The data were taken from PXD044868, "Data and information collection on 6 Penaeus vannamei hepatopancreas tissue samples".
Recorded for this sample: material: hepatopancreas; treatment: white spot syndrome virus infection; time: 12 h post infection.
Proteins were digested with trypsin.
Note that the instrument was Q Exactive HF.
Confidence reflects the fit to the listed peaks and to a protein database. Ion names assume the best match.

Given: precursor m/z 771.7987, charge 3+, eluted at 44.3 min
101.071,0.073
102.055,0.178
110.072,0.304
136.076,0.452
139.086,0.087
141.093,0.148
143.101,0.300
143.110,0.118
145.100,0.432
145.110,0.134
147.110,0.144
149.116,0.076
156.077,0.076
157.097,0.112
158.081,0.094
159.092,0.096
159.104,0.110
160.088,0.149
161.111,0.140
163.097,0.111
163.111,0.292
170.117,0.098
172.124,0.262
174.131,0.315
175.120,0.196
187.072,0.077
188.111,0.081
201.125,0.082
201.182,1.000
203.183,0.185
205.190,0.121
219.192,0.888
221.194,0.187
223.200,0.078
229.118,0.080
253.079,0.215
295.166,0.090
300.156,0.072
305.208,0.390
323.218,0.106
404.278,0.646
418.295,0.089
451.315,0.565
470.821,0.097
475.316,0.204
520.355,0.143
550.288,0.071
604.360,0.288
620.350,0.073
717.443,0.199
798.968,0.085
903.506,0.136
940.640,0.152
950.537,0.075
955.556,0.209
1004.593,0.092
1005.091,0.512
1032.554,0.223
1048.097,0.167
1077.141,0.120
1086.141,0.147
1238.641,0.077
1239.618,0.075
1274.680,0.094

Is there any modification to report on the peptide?
Yes. Mods: an iTRAQ 8-plex tag on the N-terminus, an iTRAQ 8-plex tag on K12 and an iTRAQ 8-plex tag on K13.

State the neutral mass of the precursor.
2312.374 Da, from (m/z − 1.00728) × 3.

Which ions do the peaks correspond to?
451.315 is y1+ +K[+304.2054], 940.640 is y3+ +GK[+304.2054], 470.821 is y3++, 520.355 is y4++ +V, 798.968 is y9++, 955.556 is y12++ +AEL, 404.278 is b1+ +[+304.2054]-V, 475.316 is b2+ +A, 604.360 is b3+ +E, 717.443 is b4+ +L, 903.506 is b6+ +GE, 1032.554 is b7+ +E, 1274.680 is b9+ +LE, 300.156 is internal ELG, 102.055 is imm. E

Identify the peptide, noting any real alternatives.
[+304.2054]-VAELGEELEVGK[+304.2054]K[+304.2054] (0.99)

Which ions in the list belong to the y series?
y1, y3, y4, y9 and y12.